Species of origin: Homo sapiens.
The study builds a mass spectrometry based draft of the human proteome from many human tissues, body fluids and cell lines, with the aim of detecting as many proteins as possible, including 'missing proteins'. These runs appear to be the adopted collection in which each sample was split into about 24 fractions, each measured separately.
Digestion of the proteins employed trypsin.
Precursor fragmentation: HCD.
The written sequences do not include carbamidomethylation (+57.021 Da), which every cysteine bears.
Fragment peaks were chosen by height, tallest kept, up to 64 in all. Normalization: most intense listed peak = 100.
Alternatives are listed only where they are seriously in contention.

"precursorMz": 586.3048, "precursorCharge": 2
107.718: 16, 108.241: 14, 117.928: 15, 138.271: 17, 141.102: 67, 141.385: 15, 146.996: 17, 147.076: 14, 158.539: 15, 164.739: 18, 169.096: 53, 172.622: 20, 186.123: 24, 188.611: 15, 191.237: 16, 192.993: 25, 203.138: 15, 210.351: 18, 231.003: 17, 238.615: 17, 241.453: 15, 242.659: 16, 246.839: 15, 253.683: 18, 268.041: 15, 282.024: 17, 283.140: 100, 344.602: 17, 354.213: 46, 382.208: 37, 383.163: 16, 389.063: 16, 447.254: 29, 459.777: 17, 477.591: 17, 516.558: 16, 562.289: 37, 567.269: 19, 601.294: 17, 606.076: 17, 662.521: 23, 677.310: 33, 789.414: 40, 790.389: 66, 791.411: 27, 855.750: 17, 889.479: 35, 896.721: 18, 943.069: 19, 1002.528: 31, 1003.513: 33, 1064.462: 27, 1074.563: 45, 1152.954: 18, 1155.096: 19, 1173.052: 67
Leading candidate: PANVLN[+0.9840]DAQTK (confidence 0.98)
Modifications: deamidation on N6; Formula: C49H82N14O19; Theoretical neutral mass: 1170.5881 Da; Precursor mass error: +6.0 ppm; Protein match: Thyroglobulin (TG, P01266); Position in protein: 2458-2468; Organism: Homo sapiens; Neutral mass: 1170.595 Da
Labelled peaks: 447.254 (y4), 562.289 (y5), 677.310 (y6), 790.389 (y7), 889.479 (y8), 1003.513 (y9), 1074.563 (y10), 169.096 (b2), 283.140 (b3), 382.208 (b4), 141.102 (a2), 354.213 (a4)